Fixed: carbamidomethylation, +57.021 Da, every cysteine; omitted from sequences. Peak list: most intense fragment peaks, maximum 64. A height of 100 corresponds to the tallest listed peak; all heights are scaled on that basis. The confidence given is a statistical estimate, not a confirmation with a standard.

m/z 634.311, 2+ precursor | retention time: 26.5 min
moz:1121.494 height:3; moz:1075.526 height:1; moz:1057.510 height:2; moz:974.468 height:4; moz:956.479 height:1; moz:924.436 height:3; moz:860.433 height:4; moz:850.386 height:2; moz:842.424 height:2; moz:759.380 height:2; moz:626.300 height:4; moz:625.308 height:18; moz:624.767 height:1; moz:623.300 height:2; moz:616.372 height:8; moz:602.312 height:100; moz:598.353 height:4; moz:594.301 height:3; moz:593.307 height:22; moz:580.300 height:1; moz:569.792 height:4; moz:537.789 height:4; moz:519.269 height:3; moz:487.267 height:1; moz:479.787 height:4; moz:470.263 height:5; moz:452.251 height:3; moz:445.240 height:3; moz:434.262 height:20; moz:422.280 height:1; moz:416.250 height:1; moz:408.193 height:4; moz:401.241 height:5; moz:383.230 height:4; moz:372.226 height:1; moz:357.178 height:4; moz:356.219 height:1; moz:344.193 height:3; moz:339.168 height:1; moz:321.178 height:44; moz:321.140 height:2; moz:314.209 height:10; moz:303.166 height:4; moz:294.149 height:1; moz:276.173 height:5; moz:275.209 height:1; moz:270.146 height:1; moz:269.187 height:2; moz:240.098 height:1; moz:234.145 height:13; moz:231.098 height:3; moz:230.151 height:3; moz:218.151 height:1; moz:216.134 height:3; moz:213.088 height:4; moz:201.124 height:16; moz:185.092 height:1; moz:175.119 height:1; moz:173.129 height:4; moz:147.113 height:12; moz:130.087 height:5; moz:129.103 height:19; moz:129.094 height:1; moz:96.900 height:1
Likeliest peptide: ETICRVTGGM[+15.9949]K (near certain)
Modifications: oxidation on M10; Chemical formula: C50H90N16O18S2; Calculated mass: 1266.6060 Da; Share of listed intensity explained: 48%; Bond coverage: 7 of 10; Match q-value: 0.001; From protein: Small ribosomal subunit protein uS11 (Rps14, P62264); Species: Mus musculus; Precursor neutral mass: 1266.607 Da
Fragment matches: 147.113 = y1, 294.149 = y2, 408.193 = y4, 924.436 = y8, 519.269 = y9^2+, 569.792 = y10^2+, 231.098 = b2, 759.380 = b6, 860.433 = b7, 974.468 = b9, 129.103 = y1-H2O, 130.087 = y1-NH3, 230.151 = y2-CH4SO, 344.193 = y4-CH4SO, 445.240 = y5-CH4SO, 487.267 = y9-CH4SO^2+, 537.789 = y10-CH4SO^2+, 213.088 = b2-H2O, 842.424 = b7-H2O, 1057.510 = b10-CH4SO, 602.312 = precursor-CH4SO^2+, 625.308 = precursor-H2O^2+

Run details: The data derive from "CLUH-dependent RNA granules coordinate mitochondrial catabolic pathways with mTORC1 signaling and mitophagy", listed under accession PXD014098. Taxon: Mus musculus. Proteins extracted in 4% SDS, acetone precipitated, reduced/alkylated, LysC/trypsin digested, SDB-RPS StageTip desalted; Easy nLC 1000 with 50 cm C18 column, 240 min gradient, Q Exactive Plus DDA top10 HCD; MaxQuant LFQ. Sample conditions: material: primary hepatocytes; genotype: liver-specific Cluh knockout. Protein cleavage by trypsin. Fragmentation was done with HCD.